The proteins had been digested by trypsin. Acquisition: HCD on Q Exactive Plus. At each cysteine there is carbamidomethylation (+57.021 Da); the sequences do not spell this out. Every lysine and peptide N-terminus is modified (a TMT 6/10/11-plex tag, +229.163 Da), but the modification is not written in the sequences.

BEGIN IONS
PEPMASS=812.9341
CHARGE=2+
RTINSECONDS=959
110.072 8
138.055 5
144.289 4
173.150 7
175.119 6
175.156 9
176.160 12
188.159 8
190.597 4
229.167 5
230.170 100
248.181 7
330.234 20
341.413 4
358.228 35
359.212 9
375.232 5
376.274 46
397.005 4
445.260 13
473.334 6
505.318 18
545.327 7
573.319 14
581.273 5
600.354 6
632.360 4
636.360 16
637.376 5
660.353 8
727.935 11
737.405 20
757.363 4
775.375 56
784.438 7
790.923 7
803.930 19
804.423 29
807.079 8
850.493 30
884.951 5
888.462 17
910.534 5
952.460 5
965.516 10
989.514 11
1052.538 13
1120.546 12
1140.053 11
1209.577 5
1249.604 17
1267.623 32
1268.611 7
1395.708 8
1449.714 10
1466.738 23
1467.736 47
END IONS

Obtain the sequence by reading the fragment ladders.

The precursor ion (m/z 812.9341, charge 2+) has a neutral mass of 1623.854 Da.

y ions read from the C-terminal end; the starting point is water plus a proton (19.018):
y1 376.274: +357.256 = K(+229.16)
y2 505.318: +129.044 = E
y3 636.360: +131.042 = M
y4 737.405: +101.045 = T
y5 850.493: +113.088 = L/I
y6 965.516: +115.023 = D
y7 1052.538: +87.022 = S
y9 1267.623: +215.085 = a gap that could be N + T, or Q + S
MH+ minus the last y ion: 357.24 = Q with the terminal +229.16

We read the b series from the N-terminus, starting from a proton (1.007):
b1 358.228: +357.221 = Q with the terminal +229.16
b2 445.260: +87.032 = S
b3 573.319: +128.059 = Q
b4 660.353: +87.034 = S
b5 775.375: +115.022 = D
b6 888.462: +113.087 = L/I
b7 989.514: +101.052 = T
b8 1120.546: +131.032 = M
b9 1249.604: +129.058 = E
Difference between MH+ less water and the last b ion: 357.25 = K(+229.16)

The peptide assignment is QSQSDLTMEK, for which the calculated mass is 1623.854 Da. The ladders do not distinguish L from I.

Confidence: near certain, 99%
Marked peaks:
230.170	cleaved tag
330.234	a1
358.228	b1
376.274	y1
445.260	b2
505.318	y2
545.327	a3
573.319	b3
632.360	a4
636.360	y3
660.353	b4
737.405	y4
757.363	b5-H2O
775.375	b5
803.930	prec-H2O++
804.423	prec-NH3++
850.493	y5
888.462	b6
965.516	y6
989.514	b7
1052.538	y7
1120.546	b8
1249.604	b9
1267.623	y9